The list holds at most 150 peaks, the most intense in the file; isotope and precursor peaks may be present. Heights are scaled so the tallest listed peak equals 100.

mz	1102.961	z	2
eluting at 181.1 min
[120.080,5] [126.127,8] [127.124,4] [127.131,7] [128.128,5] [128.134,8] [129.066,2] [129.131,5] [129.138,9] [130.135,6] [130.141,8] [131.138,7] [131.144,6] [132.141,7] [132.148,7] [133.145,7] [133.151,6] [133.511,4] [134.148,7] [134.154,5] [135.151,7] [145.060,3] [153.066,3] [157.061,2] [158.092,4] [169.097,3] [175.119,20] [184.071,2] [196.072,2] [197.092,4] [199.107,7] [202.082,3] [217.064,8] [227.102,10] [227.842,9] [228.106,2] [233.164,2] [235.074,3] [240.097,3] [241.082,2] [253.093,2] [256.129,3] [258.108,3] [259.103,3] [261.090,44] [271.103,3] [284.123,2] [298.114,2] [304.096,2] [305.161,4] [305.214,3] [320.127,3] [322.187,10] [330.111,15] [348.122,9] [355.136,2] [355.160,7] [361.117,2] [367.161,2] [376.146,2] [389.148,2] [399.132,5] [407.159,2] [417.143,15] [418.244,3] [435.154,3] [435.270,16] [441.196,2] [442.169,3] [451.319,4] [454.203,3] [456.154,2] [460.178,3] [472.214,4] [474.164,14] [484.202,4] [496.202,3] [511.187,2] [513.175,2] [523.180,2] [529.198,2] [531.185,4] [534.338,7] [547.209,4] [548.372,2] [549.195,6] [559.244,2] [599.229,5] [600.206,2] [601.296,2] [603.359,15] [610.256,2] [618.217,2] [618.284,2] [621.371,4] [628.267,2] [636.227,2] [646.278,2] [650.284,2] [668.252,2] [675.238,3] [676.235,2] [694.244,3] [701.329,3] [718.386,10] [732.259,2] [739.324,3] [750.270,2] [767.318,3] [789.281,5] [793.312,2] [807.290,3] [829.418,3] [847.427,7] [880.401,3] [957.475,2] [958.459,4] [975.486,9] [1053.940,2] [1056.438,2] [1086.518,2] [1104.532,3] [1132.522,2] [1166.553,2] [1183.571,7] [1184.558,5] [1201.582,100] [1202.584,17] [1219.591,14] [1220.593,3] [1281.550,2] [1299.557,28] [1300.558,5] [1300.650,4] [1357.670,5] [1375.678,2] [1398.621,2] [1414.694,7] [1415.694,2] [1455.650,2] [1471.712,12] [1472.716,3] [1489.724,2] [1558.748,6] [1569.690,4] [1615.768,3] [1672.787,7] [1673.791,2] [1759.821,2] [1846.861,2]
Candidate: [Acetyl]-AM[Oxidation]SSGGSGGGVPEQEDS[Phospho]VLFR 0.99
Chemical formula: C87H138N25O38PS; Calculated monoisotopic mass: 2203.9093 Da; Explained intensity: 78%; Bonds covered: 12 of 20; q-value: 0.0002; From protein: Survival motor neuron protein (SMN1, Q16637); Protein's organism: Homo sapiens; Neutral mass: 2203.907 Da; Residues the ladder does not order: A1-M2, P12-S17
Peaks accounted for: F immonium (120.080); tag reporter (126.127); tag reporter (127.124); tag reporter (127.131); tag reporter (128.128); tag reporter (128.134); tag reporter (129.131); tag reporter (129.138); tag reporter (130.135); tag reporter (130.141); tag reporter (131.138); tag reporter (131.144); tag reporter (132.141); tag reporter (132.148); tag reporter (133.145); tag reporter (133.151); tag reporter (134.148); tag reporter (134.154); tag reporter (135.151); int SG (145.060); y1-NH3 (158.092); y1 (175.119); int SGG-H2O (184.071); b2-CH4SO (197.092); int PE-CO (199.107); int SGG (202.082); int M[Oxidation]S-H2O (217.064); int PE (227.102); int PE M+1 (228.106); int M[Oxidation]S (235.074); int EQ-H2O (240.097); int EQ (258.108); int GGSG (259.103); b2 (261.090); b3-CH4SO (284.123); y2-NH3 (305.161); a3 (320.127); y2 (322.187); b3-H2O (330.111); b3 (348.122); int PEQ (355.160); a4 (407.159); b4-H2O (417.143); y3-NH3 (418.244); b4 (435.154); y3 (435.270); b5-H2O (474.164); int PEQE (484.202); b6-H2O (531.185); y4 (534.338); b6 (549.195); int PEQED (599.229); y10-H3PO4 2+ (601.296); y5-H3PO4 (603.359); b7-H2O (618.217); b7 (636.227); y10 2+ (650.284); b8-H2O (675.238); b8-H2O M+1 (676.235); y6-H3PO4 (718.386); b9-H2O (732.259); b9 (750.270); b10-H2O (789.281); b10 (807.290); y7-H3PO4 (847.427); y8-H3PO4 (975.486); y8-NH3 (1056.438); y10-H3PO4 (1201.582); y10-H3PO4 M+1 (1202.584); y10-H2O (1281.550); y10 (1299.557); y10 M+1 (1300.558); y11-H3PO4 (1300.650); y12-H3PO4 (1357.670); y11 (1398.621); y13-H3PO4 (1414.694); y13-H3PO4 M+1 (1415.694); y12 (1455.650); y14-H3PO4 (1471.712); y14-H3PO4 M+1 (1472.716); y15-H3PO4 (1558.748); y14 (1569.690); y16-H3PO4 (1615.768); y17-H3PO4 (1672.787); y17-H3PO4 M+1 (1673.791); y18-H3PO4 (1759.821); y19-H3PO4 (1846.861)

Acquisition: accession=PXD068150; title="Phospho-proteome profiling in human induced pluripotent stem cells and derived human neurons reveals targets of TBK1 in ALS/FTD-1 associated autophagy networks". Species sampled: Homo sapiens. Proteolytic enzyme: trypsin. The peptide ions were fragmented by HCD.